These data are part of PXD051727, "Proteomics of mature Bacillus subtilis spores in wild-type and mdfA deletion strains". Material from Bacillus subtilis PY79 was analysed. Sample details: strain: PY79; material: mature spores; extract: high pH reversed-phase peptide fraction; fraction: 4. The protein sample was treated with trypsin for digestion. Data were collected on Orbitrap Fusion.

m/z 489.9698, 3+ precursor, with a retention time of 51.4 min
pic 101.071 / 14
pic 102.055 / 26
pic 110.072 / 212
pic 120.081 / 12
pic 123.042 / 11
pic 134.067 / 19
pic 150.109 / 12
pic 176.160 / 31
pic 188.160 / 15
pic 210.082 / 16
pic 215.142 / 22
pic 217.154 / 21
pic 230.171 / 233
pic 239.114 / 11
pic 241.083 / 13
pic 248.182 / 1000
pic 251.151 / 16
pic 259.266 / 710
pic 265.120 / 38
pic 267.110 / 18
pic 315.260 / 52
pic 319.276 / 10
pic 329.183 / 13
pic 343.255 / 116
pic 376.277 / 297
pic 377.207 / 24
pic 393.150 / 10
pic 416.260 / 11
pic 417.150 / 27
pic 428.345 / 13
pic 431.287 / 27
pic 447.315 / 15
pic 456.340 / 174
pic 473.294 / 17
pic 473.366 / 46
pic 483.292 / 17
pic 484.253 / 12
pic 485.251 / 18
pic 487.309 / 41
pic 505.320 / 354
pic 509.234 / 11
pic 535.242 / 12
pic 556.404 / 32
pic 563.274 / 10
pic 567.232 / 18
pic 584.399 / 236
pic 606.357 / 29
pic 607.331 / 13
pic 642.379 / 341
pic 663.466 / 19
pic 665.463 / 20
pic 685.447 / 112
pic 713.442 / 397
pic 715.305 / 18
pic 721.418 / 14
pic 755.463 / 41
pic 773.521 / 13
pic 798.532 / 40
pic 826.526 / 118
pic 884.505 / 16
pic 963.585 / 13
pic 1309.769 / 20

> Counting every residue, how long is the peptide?
It has 8 residues.

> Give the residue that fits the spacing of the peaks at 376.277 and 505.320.
For a gap of 129.043, the match is glutamate (E), with residue mass 129.043.

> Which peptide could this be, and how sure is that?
{"[+229.1629]-ILQELHEK[+229.1629]": "almost certain, 99%"}

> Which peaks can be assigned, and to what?
- 101.071: imm(Q)
- 102.055: imm(E)
- 110.072: imm(H)
- 230.171: cleaved tag
- 239.114: internal HE-28
- 251.151: internal LH
- 267.110: internal HE
- 315.260: a1
- 343.255: b1
- 376.277: y1
- 428.345: a2
- 456.340: b2
- 473.294: b6-18^2
- 487.309: y2-18
- 505.320: y2
- 509.234: internal ELHE
- 556.404: a3
- 584.399: b3
- 642.379: y3
- 685.447: a4
- 713.442: b4
- 755.463: y4
- 798.532: a5
- 826.526: b5
- 884.505: y5
- 963.585: b6

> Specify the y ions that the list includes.
y1, y2, y3, y4 and y5.

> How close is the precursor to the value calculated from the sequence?
Calculation gives m/z 489.9694, hence an error of +0.9 ppm.

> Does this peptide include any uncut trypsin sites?
Zero.